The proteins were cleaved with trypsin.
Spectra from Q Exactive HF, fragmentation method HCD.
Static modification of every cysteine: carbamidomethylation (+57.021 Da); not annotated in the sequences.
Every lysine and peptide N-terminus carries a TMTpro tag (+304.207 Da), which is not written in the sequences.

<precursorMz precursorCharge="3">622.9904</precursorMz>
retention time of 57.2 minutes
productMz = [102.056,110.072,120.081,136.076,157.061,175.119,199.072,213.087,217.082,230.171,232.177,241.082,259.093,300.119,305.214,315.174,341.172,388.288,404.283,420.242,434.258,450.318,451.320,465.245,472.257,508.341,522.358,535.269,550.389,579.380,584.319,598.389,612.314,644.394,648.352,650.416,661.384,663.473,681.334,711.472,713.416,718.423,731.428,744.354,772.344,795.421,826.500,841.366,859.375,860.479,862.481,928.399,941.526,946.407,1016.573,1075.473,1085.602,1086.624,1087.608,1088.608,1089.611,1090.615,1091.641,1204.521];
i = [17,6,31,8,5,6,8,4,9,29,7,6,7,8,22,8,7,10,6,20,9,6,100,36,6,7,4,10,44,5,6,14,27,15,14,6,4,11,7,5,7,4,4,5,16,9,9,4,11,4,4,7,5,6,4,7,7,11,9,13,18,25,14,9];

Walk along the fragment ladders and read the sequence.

Charge 3+ and m/z 622.9904 put the neutral mass of the precursor at 1865.949 Da.

y series, read from the C-terminus, starting from water plus a proton (19.018):
y1 451.320: +432.302 = K(+304.21)
y2 550.389: +99.069 = V
y3 663.473: +113.084 = L/I
From the end of the y ladder to the whole peptide (MH+): 1203.48 = an unassigned stretch

b fragments, read from the N-terminus, starting with one proton (1.007):
b1 465.245: +464.238 = C(+57.02) with the terminal +304.21
b2 612.314: +147.069 = F
b3 772.344: +160.030 = C(+57.02)
b4 859.375: +87.031 = S
b5 946.407: +87.032 = S

Joining the ladders at b 946.407 and y 663.473: 258.08 = maybe E + E

Reading, N- to C-terminus: CFCSS<gap 258.08>LVK (unresolved stretches are given as masses). L is written for L/I.

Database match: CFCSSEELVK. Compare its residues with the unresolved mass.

258.08: EE, 258.085 by calculation
Calculated mass 1865.951 Da; observed 1865.949 Da.

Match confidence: near certain
Peak labels: 451.32 (y(1)), 550.39 (y(2)), 663.47 (y(3)), 465.25 (b(1)), 612.31 (b(2)), 772.34 (b(3)), 859.38 (b(4)), 946.41 (b(5)), 841.37 (b(4)-H2O), 928.40 (b(5)-H2O), 584.32 (a(2)), 744.35 (a(3)), 102.06 (imm(E)), 120.08 (imm(F)), 305.21 (cleaved tag)